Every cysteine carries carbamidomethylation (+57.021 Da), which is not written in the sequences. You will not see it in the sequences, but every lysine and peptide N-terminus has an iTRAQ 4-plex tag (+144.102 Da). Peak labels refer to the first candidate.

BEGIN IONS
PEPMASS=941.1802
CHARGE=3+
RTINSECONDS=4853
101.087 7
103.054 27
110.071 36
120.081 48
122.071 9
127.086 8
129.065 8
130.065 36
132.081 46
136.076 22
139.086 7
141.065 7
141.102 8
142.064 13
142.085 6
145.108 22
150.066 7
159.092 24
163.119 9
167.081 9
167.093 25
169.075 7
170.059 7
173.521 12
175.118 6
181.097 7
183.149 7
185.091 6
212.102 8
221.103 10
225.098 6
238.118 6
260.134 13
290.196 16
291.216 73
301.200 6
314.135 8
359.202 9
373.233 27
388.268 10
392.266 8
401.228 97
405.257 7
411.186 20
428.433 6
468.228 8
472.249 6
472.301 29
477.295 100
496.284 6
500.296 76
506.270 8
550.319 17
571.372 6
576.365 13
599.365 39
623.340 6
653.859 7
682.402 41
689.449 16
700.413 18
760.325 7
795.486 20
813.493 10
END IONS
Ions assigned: y1+ +K 291.216 | y2+ +W 477.295 | y3+ +V 576.365 | y4+ +L 689.449 | y8++ 550.319 | b3+ +AGQ 401.228 | b4+ +V 500.296 | b5+ +V 599.365 | b6+ +T 700.413 | b7+ +I 813.493 | b6-H2O+ 682.402 | b7-H2O+ 795.486 | a3+ 373.233 | a4+ 472.301 | a5+ 571.372 | internal AG 129.065 | internal SP-H2O 167.081 | internal SP 185.091 | internal HS 225.098 | internal PTD 314.135 | internal PPTD 411.186 | internal PPTDLV 623.340 | imm. H 110.071 | imm. W 159.092 | whole tag 145.108
Leading candidate: AGQVVTIWAAGAGATHSPPTDLVWK (confidence 90%)
Share of listed intensity explained: 61%
Bonds covered: 10 of 24
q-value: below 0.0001
Residues whose order the peaks leave open: A1-Q3, W8-S17, P18-D21

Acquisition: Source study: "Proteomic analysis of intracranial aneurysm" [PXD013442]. Sample: Homo sapiens. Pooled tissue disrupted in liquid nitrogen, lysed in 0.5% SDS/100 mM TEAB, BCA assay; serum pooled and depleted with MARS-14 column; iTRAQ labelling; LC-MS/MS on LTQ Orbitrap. Sample details: material: brain vessel tissue; groups in itraq mix: control and three intracranial aneurysm subgroups (pooled). The protease here was trypsin. Which instrument and fragmentation? LTQ Orbitrap and HCD.